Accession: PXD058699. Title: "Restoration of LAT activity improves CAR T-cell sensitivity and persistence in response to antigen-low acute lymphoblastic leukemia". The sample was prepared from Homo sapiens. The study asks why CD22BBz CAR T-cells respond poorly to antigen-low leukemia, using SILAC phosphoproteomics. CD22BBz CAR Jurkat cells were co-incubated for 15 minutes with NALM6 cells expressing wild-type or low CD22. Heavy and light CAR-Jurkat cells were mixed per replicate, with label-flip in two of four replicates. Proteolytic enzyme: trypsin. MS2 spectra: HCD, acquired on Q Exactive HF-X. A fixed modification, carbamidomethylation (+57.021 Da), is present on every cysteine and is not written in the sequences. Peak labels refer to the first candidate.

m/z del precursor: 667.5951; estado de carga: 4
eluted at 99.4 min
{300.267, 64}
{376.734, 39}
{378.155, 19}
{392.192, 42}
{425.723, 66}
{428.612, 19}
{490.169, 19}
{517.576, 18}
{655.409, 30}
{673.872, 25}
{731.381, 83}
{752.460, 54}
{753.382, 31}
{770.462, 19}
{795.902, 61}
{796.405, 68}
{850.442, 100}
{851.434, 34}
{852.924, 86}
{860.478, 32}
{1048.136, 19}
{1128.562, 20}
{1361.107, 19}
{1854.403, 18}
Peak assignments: 376.73 y7-H3PO4 2+ | 425.72 y7 2+ | 490.17 int. PPNT(ph) | 655.41 y6-H3PO4 | 673.87 b12 2+ | 731.38 b13 2+ | 752.46 y7-H3PO4 | 753.38 y6 | 795.90 b14 2+ | 796.41 b14 2+ 13C | 850.44 y7 | 852.92 b15 2+ | 860.48 b8
Peptide call: VSFGGHLR(+6)PELFDENLPPNT(ph)PLK(+4) - probable
Modifications: a heavy SILAC label on R8, phosphorylation on T20 and a SILAC label on K23; Calculated mass: 2666.3503 Da; Precursor error: +0.4 ppm; Neutral mass: 2666.351 Da; Order taken from the database: V1-R8, P9-F12, P18-K23